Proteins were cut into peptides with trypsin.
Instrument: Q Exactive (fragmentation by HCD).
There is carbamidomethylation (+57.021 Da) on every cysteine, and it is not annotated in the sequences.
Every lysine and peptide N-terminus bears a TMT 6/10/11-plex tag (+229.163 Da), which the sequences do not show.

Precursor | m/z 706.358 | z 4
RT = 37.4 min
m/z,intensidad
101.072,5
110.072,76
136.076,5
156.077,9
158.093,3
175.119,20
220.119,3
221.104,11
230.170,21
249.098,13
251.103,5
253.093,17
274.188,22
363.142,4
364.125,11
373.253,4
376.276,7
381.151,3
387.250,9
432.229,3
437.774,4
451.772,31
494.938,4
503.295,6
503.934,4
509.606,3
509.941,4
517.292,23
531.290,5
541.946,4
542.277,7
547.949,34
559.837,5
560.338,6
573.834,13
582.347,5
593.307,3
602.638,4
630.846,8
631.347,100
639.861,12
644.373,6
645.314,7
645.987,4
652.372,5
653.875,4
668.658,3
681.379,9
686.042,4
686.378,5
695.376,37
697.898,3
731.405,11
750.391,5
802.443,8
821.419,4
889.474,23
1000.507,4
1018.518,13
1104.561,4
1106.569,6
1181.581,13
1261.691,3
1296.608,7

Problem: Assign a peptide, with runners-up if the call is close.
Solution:
* GKEEMLN(deam)QHDYESASLQEVR, probable

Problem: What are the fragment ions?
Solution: 101.072 -> immonium Q, 110.072 -> immonium H, 136.076 -> immonium Y, 158.093 -> y(1)-NH3, 175.119 -> y(1), 230.170 -> intact tag, 253.093 -> internal-HD, 274.188 -> y(2), 381.151 -> internal-N(deam)QH, 387.250 -> b(3)++, 451.772 -> b(4)++, 509.606 -> b(9)+++, 509.941 -> b(9)+++ 13C, 517.292 -> b(5)++, 531.290 -> y(4), 547.949 -> b(10)+++, 573.834 -> b(6)++, 631.347 -> b(7)++, 644.373 -> y(5), 645.314 -> b(12)+++, 686.378 -> b(8)-H2O++, 695.376 -> b(8)++, 731.405 -> y(6), 802.443 -> y(7), 821.419 -> b(10)++, 889.474 -> y(8), 1000.507 -> y(9)-H2O, 1018.518 -> y(9), 1181.581 -> y(10), 1261.691 -> b(7), 1296.608 -> y(11)